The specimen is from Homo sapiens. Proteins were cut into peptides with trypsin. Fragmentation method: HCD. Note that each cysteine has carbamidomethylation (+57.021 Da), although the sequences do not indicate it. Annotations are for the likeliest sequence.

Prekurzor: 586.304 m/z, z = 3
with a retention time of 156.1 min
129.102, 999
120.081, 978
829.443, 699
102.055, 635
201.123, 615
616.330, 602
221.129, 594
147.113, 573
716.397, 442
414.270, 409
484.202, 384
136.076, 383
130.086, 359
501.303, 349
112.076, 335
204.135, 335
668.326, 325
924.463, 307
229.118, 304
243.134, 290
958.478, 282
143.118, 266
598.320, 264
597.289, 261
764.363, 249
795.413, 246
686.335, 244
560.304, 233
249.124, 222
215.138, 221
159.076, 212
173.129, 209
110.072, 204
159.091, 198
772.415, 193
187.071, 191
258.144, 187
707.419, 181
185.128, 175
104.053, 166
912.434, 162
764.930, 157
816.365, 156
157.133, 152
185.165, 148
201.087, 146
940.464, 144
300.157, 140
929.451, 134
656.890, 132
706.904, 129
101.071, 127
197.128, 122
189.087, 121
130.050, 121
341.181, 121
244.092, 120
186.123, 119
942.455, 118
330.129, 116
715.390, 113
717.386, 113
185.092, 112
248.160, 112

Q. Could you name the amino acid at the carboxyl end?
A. Lysine (K)

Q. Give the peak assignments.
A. 147.113 = y1, 204.135 = y2, 414.270 = y4, 501.303 = y5, 616.330 = y6, 715.390 = y7, 772.415 = y8, 829.443 = y9, 958.478 = y10, 187.071 = b2, 686.335 = b7, 129.102 = y1-H2O, 130.086 = y1-NH3, 186.123 = y2-H2O, 598.320 = y6-H2O, 300.157 = y6-NH3++, 940.464 = y10-H2O, 484.202 = b5-H2O, 597.289 = b6-H2O, 668.326 = b7-H2O, 102.055 = a1, 159.076 = a2, 244.092 = int. EGG, 258.144 = int. GSL

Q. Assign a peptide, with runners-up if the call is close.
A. EGSLDLALEGGVDSPIGK [almost certain, 99%]

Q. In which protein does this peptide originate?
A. Harmonin (USH1C, Q9Y6N9), residues 461 to 478.